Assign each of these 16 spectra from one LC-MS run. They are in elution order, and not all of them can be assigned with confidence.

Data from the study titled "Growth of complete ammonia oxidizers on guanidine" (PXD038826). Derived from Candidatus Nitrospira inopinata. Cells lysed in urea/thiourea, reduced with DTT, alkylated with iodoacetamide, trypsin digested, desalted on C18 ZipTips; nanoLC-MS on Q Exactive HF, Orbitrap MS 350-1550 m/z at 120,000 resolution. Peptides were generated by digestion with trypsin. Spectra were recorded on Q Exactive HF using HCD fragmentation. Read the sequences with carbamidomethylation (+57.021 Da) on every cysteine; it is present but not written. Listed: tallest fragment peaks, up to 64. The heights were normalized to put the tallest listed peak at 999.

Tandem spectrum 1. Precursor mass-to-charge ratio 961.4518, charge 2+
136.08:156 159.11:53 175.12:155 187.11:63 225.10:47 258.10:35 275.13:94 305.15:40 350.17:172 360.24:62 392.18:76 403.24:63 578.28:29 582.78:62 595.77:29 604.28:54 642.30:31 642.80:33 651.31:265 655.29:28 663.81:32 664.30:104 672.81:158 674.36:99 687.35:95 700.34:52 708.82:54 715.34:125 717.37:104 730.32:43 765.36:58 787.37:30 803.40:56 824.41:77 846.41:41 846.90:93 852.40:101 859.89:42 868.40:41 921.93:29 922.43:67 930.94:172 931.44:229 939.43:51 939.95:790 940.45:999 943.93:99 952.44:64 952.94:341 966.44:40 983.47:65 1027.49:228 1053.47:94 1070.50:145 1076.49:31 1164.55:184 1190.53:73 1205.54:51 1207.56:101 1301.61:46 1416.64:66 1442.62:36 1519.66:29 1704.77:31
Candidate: SVYIDHHSHEGQEGK[+43.0058]R
ID confidence: 85%
Other contenders: other (15%)
Precursor mass error: +3.3 ppm | Share of listed intensity explained: 43% | Neutral mass: 1920.889 Da
Explained peaks: 952.94 [p-NH3(2+)]; 350.17 [b3]; 672.81 [y11(2+)]; 136.08 [imm Y]; 175.12 [y1]; 1070.50 [y9]; 715.34 [b6]; 664.30 [y11-NH3(2+)]; 717.37 [y6]; 1207.56 [y10]; 852.40 [b7]; 687.35 [a6]; 1053.47 [y9-NH3]; 824.41 [a7]; 392.18 [internal YID]; 1190.53 [y10-NH3]; 983.47 [y8]; 952.44 [p-H2O(2+)]; 187.11 [b2]; 403.24 [y3]; 604.28 [y10(2+)]; 159.11 [a2]; 700.34 [y6-NH3]; 1205.54 [b10]; 939.43 [b8]; 730.32 [y12(2+)]; 859.89 [y14-NH3(2+)]; 846.41 [y7]; 868.40 [y14(2+)]; 966.44 [y8-NH3]; 1442.62 [y12-NH3]; 663.81 [y11-H2O(2+)]; 1076.49 [b9]; 578.28 [b5]; 1519.66 [b13]; 595.77 [y10-NH3(2+)]

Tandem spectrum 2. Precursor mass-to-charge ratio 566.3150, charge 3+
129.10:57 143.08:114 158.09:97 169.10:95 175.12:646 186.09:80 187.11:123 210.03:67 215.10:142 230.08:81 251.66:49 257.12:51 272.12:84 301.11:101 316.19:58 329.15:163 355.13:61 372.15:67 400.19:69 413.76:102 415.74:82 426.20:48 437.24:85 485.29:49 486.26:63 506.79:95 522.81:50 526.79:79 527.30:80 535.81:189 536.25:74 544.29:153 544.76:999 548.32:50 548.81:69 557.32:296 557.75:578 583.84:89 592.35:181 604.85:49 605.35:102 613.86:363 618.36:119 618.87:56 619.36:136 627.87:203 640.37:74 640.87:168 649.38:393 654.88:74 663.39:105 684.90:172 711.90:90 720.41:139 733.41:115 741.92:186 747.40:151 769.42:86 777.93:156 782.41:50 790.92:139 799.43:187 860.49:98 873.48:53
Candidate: VDNAALTGEARPK[+43.0058]RR
ID confidence: 85%
Other contenders: other (15%)
Precursor mass error: +6.1 ppm | Share of listed intensity explained: 48% | Neutral mass: 1695.923 Da
Explained peaks: 175.12 [y1]; 649.38 [y11(2+)]; 613.86 [y10(2+)]; 557.32 [y9(2+)]; 799.43 [y14(2+)]; 741.92 [y13(2+)]; 684.90 [y12(2+)]; 640.87 [y11-NH3(2+)]; 329.15 [b3]; 215.10 [b2]; 790.92 [y14-NH3(2+)]; 187.11 [a2]; 733.41 [y13-NH3(2+)]; 143.08 [internal AA]; 413.76 [y6(2+)]; 605.35 [y10-NH3(2+)]; 301.11 [internal DNA]; 158.09 [y1-NH3]; 506.79 [y8(2+)]; 230.08 [internal DN]; 186.09 [internal NA]; 640.37 [y11-H2O(2+)]; 400.19 [b4]; 548.81 [y9-NH3(2+)]; 372.15 [internal DNAA]; 257.12 [internal NAA]; 548.32 [y9-H2O(2+)]; 604.85 [y10-H2O(2+)]; 251.66 [y3(2+)]

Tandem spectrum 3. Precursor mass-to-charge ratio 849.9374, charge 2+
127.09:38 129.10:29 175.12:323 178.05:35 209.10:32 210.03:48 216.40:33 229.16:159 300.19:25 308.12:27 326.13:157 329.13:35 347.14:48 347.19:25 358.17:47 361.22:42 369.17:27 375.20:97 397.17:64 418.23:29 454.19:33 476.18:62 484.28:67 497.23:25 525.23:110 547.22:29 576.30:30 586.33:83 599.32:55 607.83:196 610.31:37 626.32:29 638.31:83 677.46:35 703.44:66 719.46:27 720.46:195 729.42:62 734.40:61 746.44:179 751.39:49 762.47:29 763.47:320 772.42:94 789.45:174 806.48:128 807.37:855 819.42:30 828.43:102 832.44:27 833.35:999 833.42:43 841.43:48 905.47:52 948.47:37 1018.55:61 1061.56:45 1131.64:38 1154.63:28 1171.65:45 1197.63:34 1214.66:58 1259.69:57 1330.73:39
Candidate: MGHAGAIISGGK[+43.0058]GTAAEK
ID confidence: 40%
Other contenders: other (60%)
Neutral mass: 1697.860 Da
Explained peaks: 326.13 [b3]; 525.23 [b6]; 638.31 [b7]; 397.17 [b4]; 751.39 [b8]; 841.43 [p-NH3(2+)]; 1061.56 [y11]; 948.47 [y10]; 610.31 [a7]; 454.19 [b5]; 576.30 [y6]; 418.23 [y4]; 129.10 [y1-H2O]; 369.17 [a4]; 308.12 [b3-H2O]; 497.23 [a6]; 347.19 [y3]

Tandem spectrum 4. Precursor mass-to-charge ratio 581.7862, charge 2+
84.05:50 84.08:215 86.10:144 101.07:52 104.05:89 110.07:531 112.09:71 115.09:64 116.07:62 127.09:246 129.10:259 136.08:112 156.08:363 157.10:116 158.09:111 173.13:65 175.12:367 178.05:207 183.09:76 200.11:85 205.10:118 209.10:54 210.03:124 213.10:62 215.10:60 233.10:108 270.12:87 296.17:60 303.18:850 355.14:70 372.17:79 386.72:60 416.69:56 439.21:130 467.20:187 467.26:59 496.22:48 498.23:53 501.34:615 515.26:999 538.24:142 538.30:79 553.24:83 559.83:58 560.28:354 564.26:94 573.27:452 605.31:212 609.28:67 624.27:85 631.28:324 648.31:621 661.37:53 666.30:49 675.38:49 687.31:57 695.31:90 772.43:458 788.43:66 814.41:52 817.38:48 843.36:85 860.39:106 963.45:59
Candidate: [+43.0058]-RLYGDPDGAR
ID confidence: 85%
Other contenders: other (15%)
Precursor mass error: +4.4 ppm | Share of listed intensity explained: 42% | Neutral mass: 1161.558 Da
Explained peaks: 515.26 [y5]; 303.18 [y3]; 648.31 [b5]; 573.27 [p-NH3(2+)]; 175.12 [y1]; 631.28 [b5-NH3]; 86.10 [imm L/I]; 136.08 [imm Y]; 158.09 [y1-NH3]; 860.39 [b7]; 200.11 [b1]; 843.36 [b7-NH3]; 112.09 [imm R-NH3]; 296.17 [b2-NH3]; 963.45 [y9]; 687.31 [y7]; 498.23 [y5-NH3]

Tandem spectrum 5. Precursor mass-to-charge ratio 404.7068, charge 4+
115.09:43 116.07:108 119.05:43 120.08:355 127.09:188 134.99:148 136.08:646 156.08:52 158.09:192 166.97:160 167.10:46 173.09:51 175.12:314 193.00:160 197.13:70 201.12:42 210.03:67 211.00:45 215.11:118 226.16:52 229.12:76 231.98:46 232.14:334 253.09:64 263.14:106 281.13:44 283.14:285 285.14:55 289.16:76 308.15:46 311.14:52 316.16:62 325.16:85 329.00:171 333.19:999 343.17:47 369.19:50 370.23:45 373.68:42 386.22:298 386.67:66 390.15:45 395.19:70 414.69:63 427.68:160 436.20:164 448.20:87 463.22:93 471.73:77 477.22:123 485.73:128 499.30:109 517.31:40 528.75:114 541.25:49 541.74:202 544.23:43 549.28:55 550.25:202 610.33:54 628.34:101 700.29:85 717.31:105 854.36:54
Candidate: YFHDHK[+43.0058]VEIATGR
ID confidence: 90%
Precursor mass error: +4.8 ppm | Share of listed intensity explained: 68% | Neutral mass: 1614.798 Da
Explained peaks: 333.19 [y3]; 136.08 [imm Y]; 120.08 [imm F]; 232.14 [y2]; 175.12 [y1]; 386.22 [y4-H2O]; 283.14 [a2]; 541.74 [b8-NH3(2+)]; 550.25 [b8(2+)]; 158.09 [y1-NH3]; 436.20 [b6(2+)]; 427.68 [b6-NH3(2+)]; 485.73 [b7(2+)]; 477.22 [b7-NH3(2+)]; 215.11 [y2-NH3]; 499.30 [y5-H2O]; 628.34 [y6-H2O]; 448.20 [b3]; 700.29 [b5]; 229.12 [internal VE]; 253.09 [internal HD]; 316.16 [y3-NH3]; 285.14 [internal FH]; 854.36 [b6-NH3]; 311.14 [b2]; 173.09 [internal AT]; 541.25 [b8-H2O(2+)]; 167.10 [y3(2+)]; 390.15 [internal HDH]; 201.12 [internal VE-CO]; 517.31 [y5]

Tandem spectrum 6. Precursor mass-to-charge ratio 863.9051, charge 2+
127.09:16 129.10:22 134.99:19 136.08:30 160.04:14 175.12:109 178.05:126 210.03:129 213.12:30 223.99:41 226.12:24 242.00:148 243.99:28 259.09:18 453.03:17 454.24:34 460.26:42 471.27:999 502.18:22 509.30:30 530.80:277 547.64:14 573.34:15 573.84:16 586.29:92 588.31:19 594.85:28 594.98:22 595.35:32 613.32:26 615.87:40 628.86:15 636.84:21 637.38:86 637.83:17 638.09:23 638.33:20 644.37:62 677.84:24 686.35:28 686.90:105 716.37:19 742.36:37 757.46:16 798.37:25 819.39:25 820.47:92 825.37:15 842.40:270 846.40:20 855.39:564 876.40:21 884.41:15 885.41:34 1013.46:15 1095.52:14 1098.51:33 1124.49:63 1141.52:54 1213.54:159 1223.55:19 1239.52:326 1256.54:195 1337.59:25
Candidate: [+43.0058]-AEEELARSPDDPQAR
ID confidence: 85%
Other contenders: other (15%)
Precursor mass error: +2.2 ppm | Share of listed intensity explained: 60% | Neutral mass: 1725.796 Da
Explained peaks: 471.27 [y4]; 855.39 [p-NH3(2+)]; 1239.52 [b11-NH3]; 842.40 [b7]; 1256.54 [b11]; 175.12 [y1]; 586.29 [y5]; 1124.49 [b10-NH3]; 1141.52 [b10]; 742.36 [y13(2+)]; 885.41 [y8]; 454.24 [y4-NH3]; 613.32 [y11(2+)]; 798.37 [y7]; 677.84 [y12(2+)]; 226.12 [internal PQ]; 502.18 [b4]; 259.09 [internal EE]; 825.37 [b7-NH3]; 1095.52 [y10-NH3]

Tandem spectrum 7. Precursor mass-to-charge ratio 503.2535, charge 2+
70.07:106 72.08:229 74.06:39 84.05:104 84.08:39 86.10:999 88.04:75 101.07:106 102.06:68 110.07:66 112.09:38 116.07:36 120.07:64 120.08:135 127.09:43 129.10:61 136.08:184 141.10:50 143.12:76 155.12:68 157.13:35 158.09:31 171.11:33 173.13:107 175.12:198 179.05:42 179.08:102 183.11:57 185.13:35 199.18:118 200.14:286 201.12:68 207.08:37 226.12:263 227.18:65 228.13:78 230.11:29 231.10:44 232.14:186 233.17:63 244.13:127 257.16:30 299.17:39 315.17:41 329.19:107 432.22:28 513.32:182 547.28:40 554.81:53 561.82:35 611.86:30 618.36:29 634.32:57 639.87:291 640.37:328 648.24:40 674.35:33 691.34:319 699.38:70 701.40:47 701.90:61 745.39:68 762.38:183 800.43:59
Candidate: [+43.0058]-SLAGSSLDGR
ID confidence: 85%
Other contenders: other (15%)
Precursor mass error: +3.7 ppm | Share of listed intensity explained: 38% | Neutral mass: 1004.492 Da
Explained peaks: 86.10 [imm L/I]; 691.34 [y7]; 226.12 [b2-H2O]; 175.12 [y1]; 232.14 [y2]; 762.38 [y8]; 244.13 [b2]; 88.04 [imm D]; 634.32 [y6]; 315.17 [b3]; 547.28 [y5]; 112.09 [imm R-NH3]; 158.09 [y1-NH3]

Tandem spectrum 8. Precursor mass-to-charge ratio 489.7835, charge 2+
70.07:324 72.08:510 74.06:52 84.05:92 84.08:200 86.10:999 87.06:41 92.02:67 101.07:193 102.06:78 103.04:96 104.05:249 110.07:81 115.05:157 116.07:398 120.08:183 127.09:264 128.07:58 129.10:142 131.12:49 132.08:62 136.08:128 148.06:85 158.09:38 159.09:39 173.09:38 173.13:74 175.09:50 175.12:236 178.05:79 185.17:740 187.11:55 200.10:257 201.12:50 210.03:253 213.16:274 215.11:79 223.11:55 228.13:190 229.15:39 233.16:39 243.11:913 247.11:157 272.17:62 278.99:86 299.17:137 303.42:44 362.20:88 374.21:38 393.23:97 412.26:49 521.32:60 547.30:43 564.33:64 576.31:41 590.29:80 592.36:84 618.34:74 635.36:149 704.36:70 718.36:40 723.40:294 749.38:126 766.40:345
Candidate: LVMAK[+43.0058]AFR
ID confidence: 90%
Precursor mass error: +4.5 ppm | Share of listed intensity explained: 40% | Neutral mass: 977.552 Da
Explained peaks: 86.10 [imm L/I]; 185.17 [a2]; 72.08 [imm V]; 766.40 [y6]; 213.16 [b2]; 104.05 [imm M]; 175.12 [y1]; 120.08 [imm F]; 635.36 [y5]; 749.38 [y6-NH3]; 393.23 [y3]; 618.34 [y5-NH3]; 564.33 [y4]; 547.30 [y4-NH3]; 158.09 [y1-NH3]

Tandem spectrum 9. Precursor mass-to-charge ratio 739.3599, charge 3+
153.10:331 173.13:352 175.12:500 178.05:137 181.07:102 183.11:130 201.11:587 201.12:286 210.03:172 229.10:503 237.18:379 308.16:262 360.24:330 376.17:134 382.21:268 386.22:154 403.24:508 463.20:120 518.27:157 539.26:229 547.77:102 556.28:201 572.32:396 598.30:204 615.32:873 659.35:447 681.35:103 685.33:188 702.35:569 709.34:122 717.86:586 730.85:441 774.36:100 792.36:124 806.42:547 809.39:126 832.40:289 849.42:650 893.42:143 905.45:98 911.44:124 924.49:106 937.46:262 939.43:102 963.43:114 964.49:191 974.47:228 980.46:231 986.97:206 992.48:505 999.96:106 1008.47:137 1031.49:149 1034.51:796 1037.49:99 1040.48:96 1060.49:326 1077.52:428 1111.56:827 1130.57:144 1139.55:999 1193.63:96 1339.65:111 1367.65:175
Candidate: VTTEGRFNSFPMFSPDGK[+43.0058]R
ID confidence: 90%
Precursor mass error: +4.4 ppm | Share of listed intensity explained: 62% | Neutral mass: 2215.058 Da
Explained peaks: 1139.55 [b10]; 615.32 [y5]; 1111.56 [a10]; 849.42 [y7]; 201.11 [internal PM-CO]; 702.35 [y6]; 403.24 [y3]; 992.48 [b9]; 229.10 [internal PM]; 175.12 [y1]; 1077.52 [y9]; 173.13 [a2]; 1060.49 [y9-NH3]; 832.40 [y7-NH3]; 201.12 [b2]; 308.16 [y5(2+)]; 980.46 [y8]; 539.26 [y9(2+)]; 974.47 [b9-H2O]; 598.30 [y5-NH3]; 964.49 [a9]; 685.33 [y6-NH3]; 1367.65 [b12]; 518.27 [y4]; 386.22 [y3-NH3]; 893.42 [y15(2+)]; 1008.47 [y17(2+)]; 376.17 [internal FPM]; 183.11 [b2-H2O]; 792.36 [b14-H2O(2+)]; 463.20 [internal SFPM]; 963.43 [y8-NH3]; 1339.65 [a12]; 999.96 [y17-NH3(2+)]; 905.45 [b8]

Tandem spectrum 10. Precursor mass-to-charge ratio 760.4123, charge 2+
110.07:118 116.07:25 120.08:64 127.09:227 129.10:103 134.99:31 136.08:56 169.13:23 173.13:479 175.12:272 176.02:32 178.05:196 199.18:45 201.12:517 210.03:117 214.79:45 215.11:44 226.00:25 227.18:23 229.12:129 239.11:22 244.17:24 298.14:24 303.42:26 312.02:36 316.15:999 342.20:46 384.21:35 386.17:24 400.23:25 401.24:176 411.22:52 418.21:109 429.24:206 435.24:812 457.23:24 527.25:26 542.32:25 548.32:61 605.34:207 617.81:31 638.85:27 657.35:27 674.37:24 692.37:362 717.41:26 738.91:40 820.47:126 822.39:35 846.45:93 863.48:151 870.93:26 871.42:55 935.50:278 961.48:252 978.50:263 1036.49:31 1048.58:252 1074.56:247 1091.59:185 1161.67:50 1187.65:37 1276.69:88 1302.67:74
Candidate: SLDIIDK[+43.0058]SGIPYR
ID confidence: 90%
Precursor mass error: +3.8 ppm | Share of listed intensity explained: 72% | Neutral mass: 1518.810 Da
Explained peaks: 316.15 [b3]; 435.24 [y3]; 201.12 [b2]; 173.13 [a2]; 692.37 [y6]; 175.12 [y1]; 978.50 [y8]; 961.48 [y8-NH3]; 1074.56 [y9-NH3]; 605.34 [y5]; 429.24 [b4]; 1091.59 [y9]; 401.24 [a4]; 863.48 [y7]; 229.12 [internal LD]; 418.21 [y3-NH3]; 846.45 [y7-NH3]; 1302.67 [y11-NH3]; 548.32 [y4]; 136.08 [imm Y]; 411.22 [b4-H2O]; 342.20 [internal LDI]; 199.18 [internal II-CO]; 1187.65 [y10-NH3]; 657.35 [b6]; 542.32 [b5]; 298.14 [b3-H2O]; 457.23 [internal DIID]; 674.37 [y6-H2O]; 227.18 [internal II]

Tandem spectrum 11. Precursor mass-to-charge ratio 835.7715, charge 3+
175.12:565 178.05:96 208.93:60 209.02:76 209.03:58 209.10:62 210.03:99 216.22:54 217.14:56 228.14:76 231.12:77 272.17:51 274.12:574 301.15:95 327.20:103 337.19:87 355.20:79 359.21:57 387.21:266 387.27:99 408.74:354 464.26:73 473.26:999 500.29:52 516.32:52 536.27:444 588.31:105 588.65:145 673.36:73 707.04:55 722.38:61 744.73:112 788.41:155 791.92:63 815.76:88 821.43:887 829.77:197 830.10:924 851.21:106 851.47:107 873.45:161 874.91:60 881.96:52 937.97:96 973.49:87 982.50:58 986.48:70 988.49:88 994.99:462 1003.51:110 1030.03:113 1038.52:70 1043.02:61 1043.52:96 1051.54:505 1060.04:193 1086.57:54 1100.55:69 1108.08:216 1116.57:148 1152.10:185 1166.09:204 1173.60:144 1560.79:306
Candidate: [+43.0058]-VMIINEYRVNLGDESGRELVR
ID confidence: 80%
Other contenders: other (20%)
Neutral mass: 2504.293 Da
Explained peaks: 473.26 [y8(2+)]; 830.10 [p-NH3(3+)]; 274.12 [b2]; 175.12 [y1]; 1051.54 [y18-NH3(2+)]; 994.99 [y17-NH3(2+)]; 408.74 [y7(2+)]; 1560.79 [b13]; 387.21 [b3]; 1108.08 [y19-NH3(2+)]; 1166.09 [b20(2+)]; 829.77 [p-H2O(3+)]; 1060.04 [y18(2+)]; 873.45 [y15-NH3(2+)]; 788.41 [y20(3+)]; 1173.60 [y20-NH3(2+)]; 744.73 [y19(3+)]; 1003.51 [y17(2+)]; 327.20 [internal VNL]; 387.27 [y3]; 1043.52 [y9-NH3]; 937.97 [y16-NH3(2+)]; 228.14 [internal IN]; 464.26 [y8-H2O(2+)]; 986.48 [b17-H2O(2+)]; 1100.55 [y10-NH3]; 791.92 [y14-NH3(2+)]; 722.38 [y13(2+)]; 359.21 [a3]; 707.04 [y18(3+)]; 500.29 [b4]; 516.32 [y4]; 881.96 [y15(2+)]

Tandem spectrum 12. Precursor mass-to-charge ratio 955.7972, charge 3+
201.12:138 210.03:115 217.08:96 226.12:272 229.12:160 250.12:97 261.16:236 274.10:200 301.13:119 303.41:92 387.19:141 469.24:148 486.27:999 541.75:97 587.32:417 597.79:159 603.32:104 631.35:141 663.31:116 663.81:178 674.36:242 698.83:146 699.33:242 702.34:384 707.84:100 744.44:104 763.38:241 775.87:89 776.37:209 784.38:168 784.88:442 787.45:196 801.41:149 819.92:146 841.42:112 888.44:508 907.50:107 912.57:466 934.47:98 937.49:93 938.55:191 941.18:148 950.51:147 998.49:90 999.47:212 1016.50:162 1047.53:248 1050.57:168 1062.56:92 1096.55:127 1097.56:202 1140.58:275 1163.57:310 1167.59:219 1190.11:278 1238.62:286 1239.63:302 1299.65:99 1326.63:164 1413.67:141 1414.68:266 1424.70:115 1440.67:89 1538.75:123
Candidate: GMDTTALVGHLAAWNYFQSVDTPQNK selected as M+1
ID confidence: 99%
Share of listed intensity explained: 41% | Neutral mass: 2864.370 Da (M+1 peak)
Explained peaks: 486.27 [y4]; 888.44 [y8]; 587.32 [y5]; 702.34 [y6]; 1163.57 [y10]; 1239.63 [b13 isotope]; 1238.62 [b13]; 261.16 [y2]; 1167.59 [b12]; 999.47 [y9-NH3]; 784.38 [y7-NH3]; 1326.63 [y11]; 1016.50 [y9]; 801.41 [y7]; 469.24 [y4-NH3]; 1096.55 [b11]; 1538.75 [b15]; 1424.70 [b14]; 998.49 [y9-H2O]; 1440.67 [y12]

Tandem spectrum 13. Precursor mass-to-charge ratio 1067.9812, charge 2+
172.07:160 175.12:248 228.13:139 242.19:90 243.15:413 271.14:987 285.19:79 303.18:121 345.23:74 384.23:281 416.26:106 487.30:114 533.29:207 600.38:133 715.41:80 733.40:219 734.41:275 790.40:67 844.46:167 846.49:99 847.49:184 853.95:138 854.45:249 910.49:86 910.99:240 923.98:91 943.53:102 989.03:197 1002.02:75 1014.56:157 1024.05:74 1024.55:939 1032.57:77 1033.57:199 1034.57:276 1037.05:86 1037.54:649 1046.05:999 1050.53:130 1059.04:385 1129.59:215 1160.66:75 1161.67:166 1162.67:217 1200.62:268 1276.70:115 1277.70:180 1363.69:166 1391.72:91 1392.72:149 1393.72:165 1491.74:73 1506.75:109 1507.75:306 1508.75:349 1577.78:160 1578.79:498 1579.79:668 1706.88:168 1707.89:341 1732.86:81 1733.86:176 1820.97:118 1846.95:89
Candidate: [+43.0058]-YYGGCQYADAVEDLAIQR
ID confidence: 35%
Other contenders: other (65%)
Neutral mass: 2133.948 Da
Explained peaks: 1200.62 [y11]; 175.12 [y1]; 1129.59 [y10]; 844.46 [y7]; 1363.69 [y12]; 1014.56 [y9]; 600.38 [y5]; 303.18 [y2]; 487.30 [y4]; 416.26 [y3]; 943.53 [y8]; 715.41 [y6]; 1491.74 [y13]

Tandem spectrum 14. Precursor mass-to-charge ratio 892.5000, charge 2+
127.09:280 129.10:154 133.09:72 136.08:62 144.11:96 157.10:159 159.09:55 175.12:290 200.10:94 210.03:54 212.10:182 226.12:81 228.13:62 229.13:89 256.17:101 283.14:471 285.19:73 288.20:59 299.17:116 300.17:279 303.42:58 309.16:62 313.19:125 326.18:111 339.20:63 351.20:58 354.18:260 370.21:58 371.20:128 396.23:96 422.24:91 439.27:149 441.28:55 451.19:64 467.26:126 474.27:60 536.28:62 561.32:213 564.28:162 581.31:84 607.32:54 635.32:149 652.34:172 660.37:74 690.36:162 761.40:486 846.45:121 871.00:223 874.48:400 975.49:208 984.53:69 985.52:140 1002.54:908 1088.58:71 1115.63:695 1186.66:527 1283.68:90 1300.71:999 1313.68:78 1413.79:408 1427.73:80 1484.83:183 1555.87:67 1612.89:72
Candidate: K[+43.0058]GAALNAIQIAECLIR
ID confidence: 70%
Other contenders: [+43.0058]-KGAALNAIQIAECLIR (20%)
These differ only in where the modification sits.
Neutral mass: 1782.985 Da
Explained peaks, taking the likeliest candidate: 1300.71 [y11]; 1002.54 [y8]; 1115.63 [y9]; 1186.66 [y10]; 761.40 [y6]; 283.14 [b3-NH3]; 1413.79 [y12]; 874.48 [y7]; 175.12 [y1]; 300.17 [b3]; 354.18 [b4-NH3]; 561.32 [y4]; 1484.83 [y13]; 212.10 [b2-NH3]; 652.34 [b7-NH3]; 690.36 [y5]; 985.52 [y8-NH3]; 371.20 [b4]; 467.26 [b5-NH3]; 313.19 [internal AIQ]; 299.17 [internal ALN]; 256.17 [internal AAL]; 144.11 [a1]; 200.10 [internal GAA]; 1283.68 [y11-NH3]; 229.13 [b2]; 581.31 [b6-NH3]; 1612.89 [y15]; 984.53 [y8-H2O]; 1555.87 [y14]; 228.13 [internal LN]; 288.20 [y2]; 370.21 [internal AALN]

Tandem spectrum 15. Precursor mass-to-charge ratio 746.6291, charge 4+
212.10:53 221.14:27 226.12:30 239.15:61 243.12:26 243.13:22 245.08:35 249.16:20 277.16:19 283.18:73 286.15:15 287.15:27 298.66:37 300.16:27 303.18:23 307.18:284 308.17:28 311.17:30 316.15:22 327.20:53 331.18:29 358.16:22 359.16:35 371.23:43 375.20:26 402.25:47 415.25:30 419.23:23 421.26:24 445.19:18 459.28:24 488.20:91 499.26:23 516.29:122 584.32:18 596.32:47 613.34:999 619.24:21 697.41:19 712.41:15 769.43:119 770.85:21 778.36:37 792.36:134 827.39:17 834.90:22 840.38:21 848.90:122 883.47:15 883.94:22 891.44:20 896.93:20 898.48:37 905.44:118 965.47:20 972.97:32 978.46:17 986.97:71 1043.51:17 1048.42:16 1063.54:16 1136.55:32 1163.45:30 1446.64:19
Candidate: [+43.0058]-SIDEMKDADDLIGHILYLEGVPNVQR
ID confidence: 85%
Other contenders: other (15%)
Precursor mass error: +3.9 ppm | Share of listed intensity explained: 79% | Neutral mass: 2982.487 Da
Explained peaks: 613.34 [y5]; 307.18 [y5(2+)]; 792.36 [b14(2+)]; 516.29 [y4]; 848.90 [b15(2+)]; 769.43 [y7]; 905.44 [b16(2+)]; 488.20 [b4]; 986.97 [b17(2+)]; 212.10 [internal PN]; 596.32 [y5-NH3]; 402.25 [y3]; 298.66 [y5-NH3(2+)]; 898.48 [y8]; 245.08 [internal DE]; 359.16 [b3]; 1136.55 [b20(2+)]; 311.17 [internal VPN]; 226.12 [b2-H2O]; 1163.45 [b10]; 308.17 [internal IGH]; 300.16 [internal LEG]; 421.26 [internal LIGH]; 303.18 [y2]; 499.26 [y4-NH3]; 358.16 [internal IDE]; 243.13 [internal LE]; 840.38 [b15-NH3(2+)]; 619.24 [b5]; 249.16 [internal LY-CO]; 896.93 [b16-NH3(2+)]; 277.16 [internal LY]; 1446.64 [b13]; 1043.51 [b18(2+)]; 978.46 [b17-NH3(2+)]; 1048.42 [b9]; 286.15 [y2-NH3]; 712.41 [y6]

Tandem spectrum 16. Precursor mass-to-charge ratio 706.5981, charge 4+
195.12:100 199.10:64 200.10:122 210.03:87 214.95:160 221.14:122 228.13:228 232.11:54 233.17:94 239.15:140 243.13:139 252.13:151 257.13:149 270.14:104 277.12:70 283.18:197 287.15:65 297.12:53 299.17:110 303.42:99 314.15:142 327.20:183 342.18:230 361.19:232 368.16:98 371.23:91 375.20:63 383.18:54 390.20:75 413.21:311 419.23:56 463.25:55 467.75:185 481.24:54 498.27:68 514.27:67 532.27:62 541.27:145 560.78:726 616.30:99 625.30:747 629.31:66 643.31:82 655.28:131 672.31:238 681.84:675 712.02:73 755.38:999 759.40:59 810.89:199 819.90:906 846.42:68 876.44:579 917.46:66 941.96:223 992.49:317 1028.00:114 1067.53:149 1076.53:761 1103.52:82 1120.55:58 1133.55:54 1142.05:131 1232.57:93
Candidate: [+43.0058]-LANAQMPATMLEFLEGEASTMAAARR
ID confidence: 80%
Other contenders: other (20%)
Neutral mass: 2822.363 Da
Explained peaks: 755.38 [y14(2+)]; 819.90 [y15(2+)]; 1076.53 [y20(2+)]; 625.30 [y12(2+)]; 560.78 [y11(2+)]; 681.84 [y13(2+)]; 876.44 [y16(2+)]; 992.49 [y18(2+)]; 413.21 [b4]; 672.31 [b6]; 342.18 [b3]; 228.13 [b2]; 941.96 [y17(2+)]; 810.89 [y15-H2O(2+)]; 467.75 [y9(2+)]; 252.13 [internal PAT-H2O]; 257.13 [internal ANA]; 1067.53 [y20-H2O(2+)]; 541.27 [b5]; 314.15 [internal NAQ]; 243.13 [internal LE]; 1142.05 [y21(2+)]; 655.28 [b6-NH3]; 200.10 [internal AQ]; 1028.00 [y19(2+)]; 270.14 [internal PAT]; 616.30 [y12-H2O(2+)]; 1232.57 [y12-NH3]; 643.31 [internal PATMLE]; 1103.52 [y11-NH3]; 390.20 [internal LEF]; 277.12 [internal EF]; 846.42 [y8-NH3]; 514.27 [internal PATML]; 917.46 [y9-NH3]; 532.27 [y10(2+)]; 759.40 [y7-NH3]; 1120.55 [y11]; 1133.55 [y21-NH3(2+)]